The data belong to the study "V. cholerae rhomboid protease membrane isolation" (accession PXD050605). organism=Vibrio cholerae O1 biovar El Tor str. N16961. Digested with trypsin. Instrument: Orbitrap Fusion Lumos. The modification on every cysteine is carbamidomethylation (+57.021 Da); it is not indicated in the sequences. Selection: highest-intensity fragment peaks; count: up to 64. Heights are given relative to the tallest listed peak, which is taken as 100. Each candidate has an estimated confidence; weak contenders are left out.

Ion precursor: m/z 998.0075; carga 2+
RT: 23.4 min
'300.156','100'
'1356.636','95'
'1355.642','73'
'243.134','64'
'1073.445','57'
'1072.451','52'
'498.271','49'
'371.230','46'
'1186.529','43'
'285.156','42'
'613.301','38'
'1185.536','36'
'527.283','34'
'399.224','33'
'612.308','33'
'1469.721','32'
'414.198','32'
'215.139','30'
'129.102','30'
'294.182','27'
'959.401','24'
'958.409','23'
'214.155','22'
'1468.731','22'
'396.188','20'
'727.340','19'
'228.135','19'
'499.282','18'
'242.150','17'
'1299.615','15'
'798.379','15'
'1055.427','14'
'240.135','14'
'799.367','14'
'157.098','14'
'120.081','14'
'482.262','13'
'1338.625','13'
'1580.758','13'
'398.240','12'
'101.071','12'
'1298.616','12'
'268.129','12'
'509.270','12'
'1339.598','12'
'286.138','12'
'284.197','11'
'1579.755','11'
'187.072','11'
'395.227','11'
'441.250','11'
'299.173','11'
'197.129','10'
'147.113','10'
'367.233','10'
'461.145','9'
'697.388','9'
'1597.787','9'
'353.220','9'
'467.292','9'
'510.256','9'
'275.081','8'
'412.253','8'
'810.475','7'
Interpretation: IEGVQIGLINCADNGFFK
P(correct): 50%
Not ruled out: IEGVQIGLLNCADNGFFK (50%)
Mass alone cannot separate the I and L versions.
Annotated peaks (top candidate):
147.113,y1 +K
294.182,y2 +F
441.250,y3 +F
498.271,y4 +G
612.308,y5 +N
727.340,y6 +D
798.379,y7 +A
958.409,y8 +C
1072.451,y9 +N
1185.536,y10 +I
1298.616,y11 +L
1355.642,y12 +G
1468.731,y13 +I
243.134,b2 +IE
300.156,b3 +G
399.224,b4 +V
527.283,b5 +Q
697.388,b7 +IG
810.475,b8 +L
129.102,y1-H2O
1055.427,y9-NH3
1338.625,y12-NH3
1579.755,y14-NH3
509.270,b5-H2O
510.256,b5-NH3
215.139,a2
371.230,a4
157.098,internal-GV
187.072,internal-EG
214.155,internal-QI-CO
228.135,internal-VQ
242.150,internal-QI
268.129,internal-EGV-H2O
275.081,internal-NC
284.197,internal-IGL
285.156,internal-GVQ
286.138,internal-EGV
299.173,internal-QIG
398.240,internal-GVQI
412.253,internal-QIGL
414.198,internal-EGVQ
461.145,internal-NCAD
101.071,Q immonium
120.081,F immonium
1073.445,y9 M+1
1186.529,y10 M+1
1299.615,y11 M+1
1356.636,y12 M+1
1580.758,y14-NH3 M+1